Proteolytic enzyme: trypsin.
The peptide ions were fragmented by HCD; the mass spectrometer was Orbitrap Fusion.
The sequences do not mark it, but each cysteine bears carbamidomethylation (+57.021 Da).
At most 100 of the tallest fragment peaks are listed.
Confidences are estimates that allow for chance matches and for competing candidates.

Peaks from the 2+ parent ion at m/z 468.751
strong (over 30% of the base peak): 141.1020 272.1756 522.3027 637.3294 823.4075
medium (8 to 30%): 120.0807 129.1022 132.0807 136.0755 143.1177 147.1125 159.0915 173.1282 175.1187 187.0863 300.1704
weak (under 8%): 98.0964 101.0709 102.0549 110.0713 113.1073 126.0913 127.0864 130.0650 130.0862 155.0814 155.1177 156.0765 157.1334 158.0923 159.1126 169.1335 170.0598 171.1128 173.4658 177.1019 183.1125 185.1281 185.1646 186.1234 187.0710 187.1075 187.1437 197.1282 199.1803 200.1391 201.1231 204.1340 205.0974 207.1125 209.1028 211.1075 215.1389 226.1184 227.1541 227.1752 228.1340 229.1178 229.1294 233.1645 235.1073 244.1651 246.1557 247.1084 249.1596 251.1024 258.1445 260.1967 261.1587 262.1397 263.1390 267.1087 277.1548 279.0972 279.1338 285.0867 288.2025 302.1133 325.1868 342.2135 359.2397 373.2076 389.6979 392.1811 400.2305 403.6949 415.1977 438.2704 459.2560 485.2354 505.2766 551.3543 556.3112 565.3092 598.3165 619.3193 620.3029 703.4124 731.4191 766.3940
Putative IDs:
- LWDYLAR: 99%
Formula: C45H65N11O11
Bonds covered: 6 of 6
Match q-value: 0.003
Marked peaks: 175.1187: y1 | 246.1557: y2 | 359.2397: y3 | 522.3027: y4 | 637.3294: y5 | 823.4075: y6 | 300.1704: b2 | 415.1977: b3 | 158.0923: y1-NH3 | 229.1294: y2-NH3 | 342.2135: y3-NH3 | 505.2766: y4-NH3 | 619.3193: y5-H2O | 620.3029: y5-NH3 | 403.6949: y6-NH3²⁺ | 272.1756: a2 | 157.1334: internal LA-CO | 185.1281: internal LA | 249.1596: internal YL-CO | 251.1024: internal DY-CO | 277.1548: internal YL | 279.0972: internal DY | 302.1133: internal WD | 392.1811: internal DYL | 136.0755: imm(Y) | 159.0915: imm(W)